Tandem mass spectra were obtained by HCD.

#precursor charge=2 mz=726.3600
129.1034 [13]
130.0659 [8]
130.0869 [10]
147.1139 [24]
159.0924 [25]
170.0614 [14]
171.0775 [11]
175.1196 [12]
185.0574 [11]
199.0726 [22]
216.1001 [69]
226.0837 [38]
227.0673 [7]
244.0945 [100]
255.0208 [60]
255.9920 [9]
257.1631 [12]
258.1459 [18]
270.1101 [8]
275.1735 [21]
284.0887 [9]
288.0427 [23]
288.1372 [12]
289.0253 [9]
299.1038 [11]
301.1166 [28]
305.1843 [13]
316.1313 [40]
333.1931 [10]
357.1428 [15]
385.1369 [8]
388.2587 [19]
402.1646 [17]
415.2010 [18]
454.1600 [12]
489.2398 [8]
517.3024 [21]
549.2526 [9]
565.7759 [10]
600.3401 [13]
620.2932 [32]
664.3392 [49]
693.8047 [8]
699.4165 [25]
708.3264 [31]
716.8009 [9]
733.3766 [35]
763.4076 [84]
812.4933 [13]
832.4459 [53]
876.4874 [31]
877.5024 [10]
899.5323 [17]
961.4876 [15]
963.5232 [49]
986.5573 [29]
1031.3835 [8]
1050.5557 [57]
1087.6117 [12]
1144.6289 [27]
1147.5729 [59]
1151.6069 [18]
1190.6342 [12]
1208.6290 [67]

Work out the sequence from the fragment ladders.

The precursor's neutral mass is 1450.705 Da, given m/z 726.3600 and charge 2+.

y series, C-terminal residue first, counted from water plus a proton (19.018):
y1 147.1139: +128.0961 = K
y2 275.1735: +128.0596 = Q
y3 388.2587: +113.0852 = L/I
y4 517.3024: +129.0437 = E
y5 664.3392: +147.0368 = M(+15.99)
y6 763.4076: +99.0684 = V
y7 876.4874: +113.0798 = L/I
y8 963.5232: +87.0358 = S
y9 1050.5557: +87.0325 = S
y10 1151.6069: +101.0512 = T
y11 1208.6290: +57.0221 = G
From: last y ion; to: whole peptide (MH+); difference: 243.08 = maybe D + Q, or E + N, or G + W; order not shown

b series, read from the N-terminus, starting from a proton (1.007):
b2 244.0945: +243.0872 = maybe D + Q, or E + N, or G + W; order not shown
b3 301.1166: +57.0221 = G
b4 402.1646: +101.0480 = T

From these steps alone: [243.0872 Da]GTSSLVM(ox)ELQK. Read L as L or I.

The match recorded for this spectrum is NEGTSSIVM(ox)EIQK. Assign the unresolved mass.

- NE: calculated 243.086, observed 243.0872
Peptide mass: 1450.697 Da (calculated).

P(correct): 0.99
Matched peaks:
m/z 129.10: y1-H2O
m/z 130.09: y1-NH3
m/z 147.11: y1
m/z 216.10: a2
m/z 226.08: b2-H2O
m/z 227.07: b2-NH3
m/z 244.09: b2
m/z 257.16: y2-H2O
m/z 258.15: y2-NH3
m/z 275.17: y2
m/z 284.09: b3-NH3
m/z 301.12: b3
m/z 385.14: b4-NH3
m/z 388.26: y3
m/z 402.16: b4
m/z 489.24: internal IVM(ox)E
m/z 517.30: y4
m/z 600.34: y5-CH4SO
m/z 664.34: y5
m/z 763.41: y6
m/z 812.49: y7-CH4SO
m/z 876.49: y7
m/z 899.53: y8-CH4SO
m/z 963.52: y8
m/z 986.56: y9-CH4SO
m/z 1050.56: y9
m/z 1087.61: y10-CH4SO
m/z 1144.63: y11-CH4SO
m/z 1151.61: y10
m/z 1208.63: y11